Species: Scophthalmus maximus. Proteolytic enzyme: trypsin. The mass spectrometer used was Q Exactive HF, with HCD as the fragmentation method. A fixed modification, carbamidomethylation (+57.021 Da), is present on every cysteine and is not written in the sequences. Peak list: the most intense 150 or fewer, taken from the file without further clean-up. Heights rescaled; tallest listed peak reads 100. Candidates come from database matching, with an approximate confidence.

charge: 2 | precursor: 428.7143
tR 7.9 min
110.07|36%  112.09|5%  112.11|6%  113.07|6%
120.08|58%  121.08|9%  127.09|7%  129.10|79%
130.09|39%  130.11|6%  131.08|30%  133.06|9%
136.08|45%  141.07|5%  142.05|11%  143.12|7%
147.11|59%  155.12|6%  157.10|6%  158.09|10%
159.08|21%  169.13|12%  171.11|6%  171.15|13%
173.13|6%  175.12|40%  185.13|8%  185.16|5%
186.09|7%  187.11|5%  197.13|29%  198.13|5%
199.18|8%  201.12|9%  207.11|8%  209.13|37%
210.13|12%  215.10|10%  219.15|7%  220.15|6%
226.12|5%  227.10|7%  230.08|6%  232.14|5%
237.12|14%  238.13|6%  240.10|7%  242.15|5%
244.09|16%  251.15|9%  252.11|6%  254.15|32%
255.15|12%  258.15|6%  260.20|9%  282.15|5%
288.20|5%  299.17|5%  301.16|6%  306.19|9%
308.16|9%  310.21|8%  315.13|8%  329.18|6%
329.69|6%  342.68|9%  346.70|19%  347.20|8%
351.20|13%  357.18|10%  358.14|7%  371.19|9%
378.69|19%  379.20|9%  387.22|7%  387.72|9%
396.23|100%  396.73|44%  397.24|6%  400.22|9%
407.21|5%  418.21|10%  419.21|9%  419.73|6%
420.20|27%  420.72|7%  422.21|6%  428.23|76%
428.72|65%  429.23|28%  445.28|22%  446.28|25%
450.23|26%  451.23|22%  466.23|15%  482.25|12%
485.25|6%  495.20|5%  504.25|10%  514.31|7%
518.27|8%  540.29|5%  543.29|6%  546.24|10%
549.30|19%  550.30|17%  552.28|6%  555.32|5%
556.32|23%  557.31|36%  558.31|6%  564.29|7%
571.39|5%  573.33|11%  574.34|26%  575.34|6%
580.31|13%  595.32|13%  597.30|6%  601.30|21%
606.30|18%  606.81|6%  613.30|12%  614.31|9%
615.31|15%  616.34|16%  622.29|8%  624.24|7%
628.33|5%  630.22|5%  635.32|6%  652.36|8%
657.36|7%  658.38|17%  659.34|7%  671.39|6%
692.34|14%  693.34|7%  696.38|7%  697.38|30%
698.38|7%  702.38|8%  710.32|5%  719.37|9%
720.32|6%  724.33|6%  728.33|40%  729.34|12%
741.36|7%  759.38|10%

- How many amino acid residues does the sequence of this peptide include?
  The peptide is 7 residues long.

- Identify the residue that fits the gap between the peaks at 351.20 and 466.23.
  Gap of 115.03 observed, consistent with residue mass 115.03 for aspartate (D).

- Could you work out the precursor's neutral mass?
  The neutral mass is 855.414 Da, from (m/z − 1.00728) × 2.

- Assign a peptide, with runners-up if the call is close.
  KDFDGFK [99%]

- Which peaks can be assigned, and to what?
  y1 147.11
y3 351.20
y4 466.23
y5 613.30
y6 728.33
b6 710.32
y1-H2O 129.10
y1-NH3 130.09
b2-H2O 226.12
b2-NH3 227.10
p-NH3 2+ 420.20
imm(F) 120.08
imm(F) isotope 121.08
y1-H2O isotope 130.11
y5 isotope 614.31

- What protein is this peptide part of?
  UTP--glucose-1-phosphate uridylyltransferase (F2P81_009764, A0A6A4SYH2), residues 122 to 128; number of other genes with the same peptide: 2.

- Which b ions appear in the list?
  b6.